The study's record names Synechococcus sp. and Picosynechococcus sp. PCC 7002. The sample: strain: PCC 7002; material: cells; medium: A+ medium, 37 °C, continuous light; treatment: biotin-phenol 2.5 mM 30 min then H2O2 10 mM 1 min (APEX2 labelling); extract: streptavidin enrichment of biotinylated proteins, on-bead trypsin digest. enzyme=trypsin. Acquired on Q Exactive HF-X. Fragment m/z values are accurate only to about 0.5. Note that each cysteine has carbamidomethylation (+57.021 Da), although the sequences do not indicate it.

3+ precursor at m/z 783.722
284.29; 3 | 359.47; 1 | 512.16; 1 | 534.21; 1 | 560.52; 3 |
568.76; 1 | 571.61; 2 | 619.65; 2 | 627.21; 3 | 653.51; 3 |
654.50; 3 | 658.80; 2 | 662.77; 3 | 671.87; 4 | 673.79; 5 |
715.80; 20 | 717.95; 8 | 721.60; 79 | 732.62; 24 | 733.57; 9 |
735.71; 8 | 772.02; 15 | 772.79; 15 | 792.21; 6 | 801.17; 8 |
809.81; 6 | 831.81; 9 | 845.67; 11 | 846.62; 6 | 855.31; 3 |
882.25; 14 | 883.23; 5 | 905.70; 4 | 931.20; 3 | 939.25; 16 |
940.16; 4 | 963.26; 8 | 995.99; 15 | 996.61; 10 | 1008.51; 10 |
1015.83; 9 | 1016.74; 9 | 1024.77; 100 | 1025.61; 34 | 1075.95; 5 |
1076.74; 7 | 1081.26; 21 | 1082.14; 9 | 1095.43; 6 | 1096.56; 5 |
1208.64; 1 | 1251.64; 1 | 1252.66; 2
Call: STIGNNTNMAHLSYIGDATLGAK, probability 99%
Chemical formula: C99H161N29O35S
Monoisotopic mass: 2348.1431 Da
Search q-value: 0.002
Order not fixed by the main ion series: S1-T2, N8-A10, L12-S13, G16-D17, T19-K23
Peak identities:
| m/z | ion |
|---|---|
| 284.29 | b3-H2O |
| 560.52 | y6 |
| 673.79 | y13++ |
| 732.62 | y8 |
| 733.57 | y8 isotope |
| 809.81 | b15++ |
| 831.81 | y16++ |
| 845.67 | y9 |
| 846.62 | y9 isotope |
| 882.25 | y17++ |
| 931.20 | b18++ |
| 939.25 | y18++ |
| 995.99 | y19++ |
| 1008.51 | y10 |
| 1015.83 | y20-H2O++ |
| 1024.77 | y20++ |
| 1081.26 | y21++ |
| 1208.64 | y12 |